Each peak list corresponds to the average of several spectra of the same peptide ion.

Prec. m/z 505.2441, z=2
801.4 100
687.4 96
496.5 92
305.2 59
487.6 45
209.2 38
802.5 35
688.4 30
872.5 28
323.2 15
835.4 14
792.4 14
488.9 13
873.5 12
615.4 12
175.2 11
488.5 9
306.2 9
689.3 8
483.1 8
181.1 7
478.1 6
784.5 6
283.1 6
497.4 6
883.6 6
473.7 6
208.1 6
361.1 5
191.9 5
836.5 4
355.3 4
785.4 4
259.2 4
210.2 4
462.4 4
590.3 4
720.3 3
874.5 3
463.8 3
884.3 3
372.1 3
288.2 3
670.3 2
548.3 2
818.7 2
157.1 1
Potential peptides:
- HANPQTADR: 99%
Modifications: none; Elemental formula: C40H64N16O15; Theoretical neutral mass: 1008.4737 Da; Share of listed intensity explained: 75%; Source protein: Exodeoxyribonuclease III (xthA, P09030); Order taken from the database: none
Explained peaks:
- y1-H2O, 157.1
- y1, 175.2
- a2, 181.1
- b2, 209.2
- b3-H2O, 305.2
- b3, 323.2
- y3, 361.1
- y4, 462.4
- p-H2O++, 496.5
- b5, 548.3
- y5, 590.3
- y6-NH3, 670.3
- y6, 687.4
- y6 isotope, 688.4
- b7, 720.3
- y7-NH3, 784.5
- y7-NH3 isotope, 785.4
- y7, 801.4
- y7 isotope, 802.5
- b8, 835.4
- b8 isotope, 836.5
- y8, 872.5
- y8 isotope, 873.5

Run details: The sample was prepared from Escherichia coli. Precursor fragmentation: CID. Fragment tolerance: 0.5 m/z.